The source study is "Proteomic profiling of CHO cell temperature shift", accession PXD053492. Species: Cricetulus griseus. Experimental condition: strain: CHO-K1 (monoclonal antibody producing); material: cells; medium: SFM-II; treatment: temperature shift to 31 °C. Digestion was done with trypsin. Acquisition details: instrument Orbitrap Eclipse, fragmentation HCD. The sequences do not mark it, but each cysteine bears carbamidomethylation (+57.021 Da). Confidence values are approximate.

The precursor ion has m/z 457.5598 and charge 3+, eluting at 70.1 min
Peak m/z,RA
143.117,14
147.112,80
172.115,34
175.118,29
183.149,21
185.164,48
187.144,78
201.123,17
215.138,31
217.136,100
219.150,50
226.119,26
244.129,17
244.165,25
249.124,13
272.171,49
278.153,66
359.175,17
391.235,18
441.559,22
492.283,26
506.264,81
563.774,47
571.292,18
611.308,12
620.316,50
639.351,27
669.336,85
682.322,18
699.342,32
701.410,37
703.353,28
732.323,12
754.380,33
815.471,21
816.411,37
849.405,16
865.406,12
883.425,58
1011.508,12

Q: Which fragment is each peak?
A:
- 147.112: y1
- 278.153: y2
- 391.235: y3
- 492.283: y4
- 639.351: y5
- 754.380: y6
- 883.425: y7
- 1011.508: y8
- 506.264: y8²⁺
- 563.774: y9²⁺
- 620.316: y10²⁺
- 732.323: b6
- 865.406: y7-H2O
- 611.308: y10-H2O²⁺
- 217.136: a2
- 187.144: internal-TI-CO
- 215.138: internal-TI
- 244.129: internal-DK
- 249.124: internal-FT

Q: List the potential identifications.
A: MLDKEDFTIMK - very strong